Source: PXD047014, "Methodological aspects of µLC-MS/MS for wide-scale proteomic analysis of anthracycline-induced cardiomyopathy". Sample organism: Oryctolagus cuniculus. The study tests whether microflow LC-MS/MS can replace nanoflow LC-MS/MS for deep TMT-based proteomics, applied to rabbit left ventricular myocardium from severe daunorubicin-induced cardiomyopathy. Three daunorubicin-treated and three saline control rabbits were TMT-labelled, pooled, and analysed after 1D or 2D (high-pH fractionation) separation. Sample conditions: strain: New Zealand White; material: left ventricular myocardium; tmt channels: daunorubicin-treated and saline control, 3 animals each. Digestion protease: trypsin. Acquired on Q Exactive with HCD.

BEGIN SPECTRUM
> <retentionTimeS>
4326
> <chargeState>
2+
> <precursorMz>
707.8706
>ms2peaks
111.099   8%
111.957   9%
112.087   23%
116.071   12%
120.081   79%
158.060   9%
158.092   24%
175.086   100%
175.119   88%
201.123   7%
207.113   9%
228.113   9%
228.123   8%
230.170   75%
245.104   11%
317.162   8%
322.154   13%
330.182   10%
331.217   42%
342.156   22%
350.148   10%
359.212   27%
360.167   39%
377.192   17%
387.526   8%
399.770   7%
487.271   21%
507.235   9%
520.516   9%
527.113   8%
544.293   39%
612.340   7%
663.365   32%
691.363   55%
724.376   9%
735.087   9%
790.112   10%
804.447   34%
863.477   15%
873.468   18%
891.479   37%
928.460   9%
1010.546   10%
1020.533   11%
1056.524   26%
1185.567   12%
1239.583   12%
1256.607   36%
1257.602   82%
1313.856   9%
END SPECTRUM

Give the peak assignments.
y(1) +R: 175.12
y(2) +W[+15.9949]: 377.19
y(5) +LSF: 724.38
y(7) +GF: 928.46
y(8) +Q: 1056.52
b(1) +[+229.1629]-E: 359.21
b(2) +Q: 487.27
b(3) +G: 544.29
b(4) +F: 691.36
b(5) +L: 804.45
b(6) +S: 891.48
y(1)-17: 158.09
y(2)-17: 360.17
y(3)-17: 507.24
b(6)-18: 873.47
b(7)-18: 1020.53
a(1): 331.22
a(4): 663.37
a(6): 863.48
internal LS: 201.12
internal FW[+15.9949]-28: 322.15
internal FW[+15.9949]: 350.15
imm R-17: 112.09
imm F: 120.08
cleaved tag: 230.17

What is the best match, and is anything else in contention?
[+229.1629]-EQGFLSFW[+15.9949]R (prob. 0.90)

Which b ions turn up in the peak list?
b1, b2, b3, b4, b5 and b6.

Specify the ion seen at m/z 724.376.
Ion y(5) is the peak at m/z 724.376: the last 5 residues (LSFWR), charge 1+.

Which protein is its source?
ADP/ATP translocase 1 (SLC25A4, O46373), residues 64 to 72 (not unique: other genes encoding it, 2).

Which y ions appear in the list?
y1, y2, y5, y7 and y8.